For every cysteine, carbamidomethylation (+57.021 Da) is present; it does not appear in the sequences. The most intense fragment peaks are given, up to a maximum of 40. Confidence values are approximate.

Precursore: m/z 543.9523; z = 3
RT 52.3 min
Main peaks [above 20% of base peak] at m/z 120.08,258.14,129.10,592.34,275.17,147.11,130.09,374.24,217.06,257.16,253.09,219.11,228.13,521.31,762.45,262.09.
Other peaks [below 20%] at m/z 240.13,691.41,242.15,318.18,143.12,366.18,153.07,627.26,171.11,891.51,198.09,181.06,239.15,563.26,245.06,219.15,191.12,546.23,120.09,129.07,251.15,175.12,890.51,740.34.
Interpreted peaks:
  147.11 y1 +K
  275.17 y2 +Q
  374.24 y3 +V
  521.31 y4 +F
  592.34 y5 +A
  691.41 y6 +V
  762.45 y7 +A
  890.51 y8 +Q
  262.09 b2 +M(+15.99)N
  627.26 b5 +LDH
  740.34 b6 +L
  129.10 y1-H2O
  130.09 y1-NH3
  257.16 y2-H2O
  258.14 y2-NH3
  198.09 b2-CH4SO
  245.06 b2-NH3
  563.26 b5-CH4SO
  143.12 internal AV-CO
  171.11 internal AV
  191.12 internal AF-CO
  219.11 internal AF
  228.13 internal NL
  242.15 internal LQ
  251.15 internal HL
  253.09 internal DH
  318.18 internal VAF
  366.18 internal LDH
  120.08 immonium F
Assignment: M(+15.99)NLDHLQAVAFVQK
Reliability: very high, 99%
Close rivals: none in contention
Calculated mass: 1628.8345 Da; Intensity explained: 86%; Backbone bonds with an ion: 10 of 13

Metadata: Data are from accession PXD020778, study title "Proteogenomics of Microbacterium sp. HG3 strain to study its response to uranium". Sample organism: Microbacterium sp. Digestion protease: trypsin. For these measurements the instrument was Q Exactive HF.